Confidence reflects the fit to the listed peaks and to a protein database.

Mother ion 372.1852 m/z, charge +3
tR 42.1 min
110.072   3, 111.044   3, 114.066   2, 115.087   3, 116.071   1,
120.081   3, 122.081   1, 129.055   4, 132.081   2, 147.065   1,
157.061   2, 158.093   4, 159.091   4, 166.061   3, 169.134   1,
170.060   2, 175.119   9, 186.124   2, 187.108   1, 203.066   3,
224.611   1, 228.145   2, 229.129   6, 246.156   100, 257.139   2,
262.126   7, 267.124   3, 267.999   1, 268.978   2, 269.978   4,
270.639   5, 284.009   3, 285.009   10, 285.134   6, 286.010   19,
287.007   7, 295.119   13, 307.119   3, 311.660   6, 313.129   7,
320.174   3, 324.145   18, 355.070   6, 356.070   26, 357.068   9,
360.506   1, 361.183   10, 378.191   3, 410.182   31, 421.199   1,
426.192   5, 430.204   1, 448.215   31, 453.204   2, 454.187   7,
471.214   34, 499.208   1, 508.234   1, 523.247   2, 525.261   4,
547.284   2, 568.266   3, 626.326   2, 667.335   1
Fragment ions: y2 (246.156); b3 (471.214); y4 (448.215); b2 (324.145); y3 (361.183); y1 (175.119); y2-NH3 (229.129); int. HF (285.134); b7-H2O 2+ (426.192); immonium W (159.091); y1-NH3 (158.093); immonium F (120.081); b4 (568.266); immonium H (110.072); int. SD (203.066); y5 (547.284); b3-H2O (453.204); int. HF-CO (257.139); y6-H2O (626.326); y2-H2O (228.145); int. VS (187.108); y4 2+ (224.611); b5 (667.335); y4-H2O (430.204)
Match: WHFPVSDAR, 99%
PTMs: none
Molecular formula: C52H71N15O13
Calculated monoisotopic mass: 1113.5356 Da
Mass error: -1.6 ppm
Share of listed intensity explained: 54%
Bond coverage: 7 of 8
Source protein: Homeobox protein MOX-1 (MEOX1, P50221)
Organism: Homo sapiens
Neutral mass: 1113.534 Da
Order taken from the database: W1-H2

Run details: Organism of origin: Homo sapiens. Fragmentation mode: HCD.